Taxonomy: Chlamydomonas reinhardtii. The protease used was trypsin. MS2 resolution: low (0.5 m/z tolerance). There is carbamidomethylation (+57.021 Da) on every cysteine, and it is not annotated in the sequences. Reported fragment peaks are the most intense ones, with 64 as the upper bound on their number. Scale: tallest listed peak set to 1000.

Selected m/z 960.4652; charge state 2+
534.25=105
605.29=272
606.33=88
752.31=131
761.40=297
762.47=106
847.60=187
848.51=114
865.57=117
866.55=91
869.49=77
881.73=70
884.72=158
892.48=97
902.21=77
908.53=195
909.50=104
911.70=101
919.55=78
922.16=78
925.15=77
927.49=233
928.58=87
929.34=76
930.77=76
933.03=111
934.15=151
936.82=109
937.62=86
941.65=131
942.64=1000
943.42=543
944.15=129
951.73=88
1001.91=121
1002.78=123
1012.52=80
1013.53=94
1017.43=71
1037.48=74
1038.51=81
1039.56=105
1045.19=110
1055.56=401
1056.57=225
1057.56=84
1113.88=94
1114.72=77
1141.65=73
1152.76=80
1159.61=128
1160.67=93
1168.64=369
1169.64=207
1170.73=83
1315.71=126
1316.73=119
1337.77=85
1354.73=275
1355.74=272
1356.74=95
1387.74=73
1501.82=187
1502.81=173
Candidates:
  FTGLFWLFM(+15.99)GVANSDAK | 99%
Molecular formula: C91H130N20O24S
Calculated monoisotopic mass: 1918.9288 Da
Bond coverage: 8 of 16
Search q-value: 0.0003
Measured neutral mass: 1918.916 Da
Peak identities:
- 1055.56: y10
- 1168.64: y11
- 761.40: y8
- 1354.73: y12
- 1355.74: y12 isotope
- 605.29: y6
- 1056.57: y10 isotope
- 1169.64: y11 isotope
- 908.53: y9
- 847.60: b7-H2O
- 1501.82: y13
- 1502.81: y13 isotope
- 752.31: b6
- 1159.61: b9
- 1315.71: b11
- 1316.73: b11 isotope
- 865.57: b7
- 848.51: b7-H2O isotope
- 762.47: y8 isotope
- 534.25: y5
- 909.50: y9 isotope
- 1160.67: b9 isotope
- 606.33: y6 isotope
- 951.73: precursor-H2O++
- 1038.51: y10-NH3
- 1012.52: b8
- 1037.48: y10-H2O
- 1141.65: b9-H2O